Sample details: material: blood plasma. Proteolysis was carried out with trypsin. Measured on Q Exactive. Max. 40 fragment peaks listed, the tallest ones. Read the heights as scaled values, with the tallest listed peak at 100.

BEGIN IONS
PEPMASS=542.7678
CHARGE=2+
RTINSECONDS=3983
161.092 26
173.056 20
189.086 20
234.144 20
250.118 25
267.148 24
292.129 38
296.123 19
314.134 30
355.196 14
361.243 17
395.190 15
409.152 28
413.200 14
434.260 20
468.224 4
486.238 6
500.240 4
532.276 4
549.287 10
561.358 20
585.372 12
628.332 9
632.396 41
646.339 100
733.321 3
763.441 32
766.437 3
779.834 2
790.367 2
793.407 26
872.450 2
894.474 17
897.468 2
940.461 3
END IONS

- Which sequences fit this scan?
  {"SGFFPDTVSK": "99%"}

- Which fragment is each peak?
  y2	234.144
y4	434.260
y5	549.287
y6	646.339
y7	793.407
b3	292.129
y6-H2O	628.332
int PDT-H2O	296.123
int PDT	314.134
int PDTV	413.200
Apparently also in the isolation window: STMMASLTIK, charge 2, m/z 541.78; its peaks: b2 189.086, y3 361.243, y5 561.358, y6 632.396, y7 763.441, y8 894.474